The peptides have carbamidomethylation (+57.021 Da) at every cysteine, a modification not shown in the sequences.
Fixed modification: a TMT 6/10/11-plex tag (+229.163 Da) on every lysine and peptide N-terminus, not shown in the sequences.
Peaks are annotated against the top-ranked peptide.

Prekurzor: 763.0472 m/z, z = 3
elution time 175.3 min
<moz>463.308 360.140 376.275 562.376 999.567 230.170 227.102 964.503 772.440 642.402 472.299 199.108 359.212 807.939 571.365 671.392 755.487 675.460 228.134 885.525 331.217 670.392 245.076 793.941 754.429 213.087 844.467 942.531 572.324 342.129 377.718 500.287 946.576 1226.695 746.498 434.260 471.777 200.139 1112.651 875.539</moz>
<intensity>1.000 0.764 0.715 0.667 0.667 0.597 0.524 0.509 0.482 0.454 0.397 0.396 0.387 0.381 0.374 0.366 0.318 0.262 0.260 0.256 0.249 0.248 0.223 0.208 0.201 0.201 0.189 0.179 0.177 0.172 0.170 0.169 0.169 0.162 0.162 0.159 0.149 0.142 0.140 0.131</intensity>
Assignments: y3 at 360.140, b1 at 359.212, b2 at 472.299, b3 at 571.365, b4 at 642.402, b5 at 755.487, b13 2+ at 807.939, b16 2+ at 964.503, y2-H2O at 245.076, y3-H2O at 342.129, a1 at 331.217, intact tag at 230.170
Likeliest peptide: ELVALMSAIRDGETPDPED (prob. 90%)
Mods: only the fixed ones
Theoretical neutral mass: 2286.1252 Da
Error: -2.4 ppm
Backbone bonds with an ion: 7 of 18
From protein: Leukotriene A-4 hydrolase (LTA4H, P09960)
Organism: Homo sapiens
Precursor neutral mass: 2286.120 Da

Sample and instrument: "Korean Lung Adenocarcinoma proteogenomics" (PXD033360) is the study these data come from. Species sampled: Homo sapiens. Sample conditions: material: lung tissue; clinical group: never-smoker lung adenocarcinoma without EGFR or ALK alteration; extract: tryptic peptides, high-pH reversed-phase fraction, global proteome; fraction: 20. The peptides result from digestion with trypsin. Measured on Q Exactive (HCD).